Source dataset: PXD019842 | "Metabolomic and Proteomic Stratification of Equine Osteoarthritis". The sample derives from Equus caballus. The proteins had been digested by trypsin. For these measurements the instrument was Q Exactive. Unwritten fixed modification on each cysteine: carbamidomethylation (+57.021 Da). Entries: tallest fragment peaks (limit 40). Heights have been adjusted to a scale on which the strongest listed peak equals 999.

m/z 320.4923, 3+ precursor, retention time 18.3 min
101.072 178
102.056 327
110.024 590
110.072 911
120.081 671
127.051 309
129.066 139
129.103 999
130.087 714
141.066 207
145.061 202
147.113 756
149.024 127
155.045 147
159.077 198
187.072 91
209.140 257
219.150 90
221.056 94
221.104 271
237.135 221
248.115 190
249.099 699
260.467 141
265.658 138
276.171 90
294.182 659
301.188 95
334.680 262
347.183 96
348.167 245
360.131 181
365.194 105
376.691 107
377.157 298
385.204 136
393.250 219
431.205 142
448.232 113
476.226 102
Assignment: DGEQHVFK
ID confidence: 99%
Mods: none; Chemical formula: C42H62N12O14; Calculated mass: 958.4508 Da; Share of listed intensity explained: 54%; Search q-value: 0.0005; Source protein: Complement factor B (CFB, A0A3Q2IDD2); Location: 447-454; Protein's organism: Equus caballus; Precursor neutral mass: 958.455 Da
Assignments: 101.072 [imm Q], 102.056 [imm E], 110.072 [imm H], 120.081 [imm F], 129.103 [y1-H2O+], 130.087 [y1-NH3+], 145.061 [a2+], 147.113 [y1+], 155.045 [b2-H2O+], 265.658 [y4++], 276.171 [y2-H2O+], 294.182 [y2+], 365.194 [QHV internal], 385.204 [y6-H2O++], 393.250 [y3+]